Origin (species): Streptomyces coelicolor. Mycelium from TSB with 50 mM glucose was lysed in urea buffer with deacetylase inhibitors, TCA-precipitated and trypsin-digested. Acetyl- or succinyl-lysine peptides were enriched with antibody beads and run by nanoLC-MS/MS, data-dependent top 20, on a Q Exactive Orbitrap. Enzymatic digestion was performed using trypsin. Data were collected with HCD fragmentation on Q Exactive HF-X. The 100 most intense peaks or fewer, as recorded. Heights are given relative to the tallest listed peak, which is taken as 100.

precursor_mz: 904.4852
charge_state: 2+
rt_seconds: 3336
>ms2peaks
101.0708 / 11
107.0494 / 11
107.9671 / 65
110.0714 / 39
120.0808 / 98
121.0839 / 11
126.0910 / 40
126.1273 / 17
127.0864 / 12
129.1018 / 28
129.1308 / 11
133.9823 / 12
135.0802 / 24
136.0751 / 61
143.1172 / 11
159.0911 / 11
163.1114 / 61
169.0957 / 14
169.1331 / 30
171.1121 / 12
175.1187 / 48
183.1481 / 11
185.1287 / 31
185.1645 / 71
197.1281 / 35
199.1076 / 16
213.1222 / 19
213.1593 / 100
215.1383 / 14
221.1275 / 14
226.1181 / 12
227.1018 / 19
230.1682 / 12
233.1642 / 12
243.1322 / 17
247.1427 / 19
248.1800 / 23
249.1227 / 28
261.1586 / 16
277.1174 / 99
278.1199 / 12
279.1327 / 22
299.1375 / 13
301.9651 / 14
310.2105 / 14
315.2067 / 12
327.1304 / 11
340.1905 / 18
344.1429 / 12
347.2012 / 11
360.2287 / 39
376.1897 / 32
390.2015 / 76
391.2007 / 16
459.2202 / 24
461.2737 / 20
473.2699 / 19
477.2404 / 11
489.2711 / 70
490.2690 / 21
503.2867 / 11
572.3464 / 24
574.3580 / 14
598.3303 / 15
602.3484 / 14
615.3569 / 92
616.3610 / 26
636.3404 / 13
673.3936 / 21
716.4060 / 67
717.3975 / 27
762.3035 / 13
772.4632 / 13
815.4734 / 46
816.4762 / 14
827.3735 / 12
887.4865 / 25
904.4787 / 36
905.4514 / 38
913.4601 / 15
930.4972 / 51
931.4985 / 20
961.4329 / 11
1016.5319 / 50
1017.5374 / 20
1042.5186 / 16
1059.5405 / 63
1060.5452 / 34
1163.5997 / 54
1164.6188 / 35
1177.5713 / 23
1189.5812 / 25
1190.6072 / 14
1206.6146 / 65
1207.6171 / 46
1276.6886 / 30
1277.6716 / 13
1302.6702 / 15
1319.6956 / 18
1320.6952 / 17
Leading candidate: IVFELFEDVTPK(+43.01)TAR 90%
Monoisotopic mass: 1806.9516 Da | Mass error: +2.3 ppm | Share of listed intensity explained: 46% | Bond coverage: 11 of 14 | Protein match: Peptidyl-prolyl cis-trans isomerase (cypH, Q93J09) | Position in protein: 20-34 | Observed mass: 1806.956 Da
Identified fragments:
213.1593: b2
120.0808: imm(F)
615.3569: y5
390.2015: internal-FEL
185.1645: a2
489.2711: b4
716.4060: y6
1206.6146: y10
1059.5405: y9
930.4972: y8
175.1187: y1
815.4734: y7
1207.6171: y10+i
360.2287: b3
904.4787: precursor^2
1060.5452: y9+i
376.1897: internal-VFE
616.3610: y5+i
1189.5812: y10-NH3
931.4985: y8+i
461.2737: a4
1319.6956: y11
1320.6952: y11+i
391.2007: internal-FEL+i
1042.5186: y9-NH3
1302.6702: y11-NH3
598.3303: y5-NH3
602.3484: b5
574.3580: a5
816.4762: y7+i
344.1429: internal-EDV
121.0839: imm(F)+i
347.2012: y3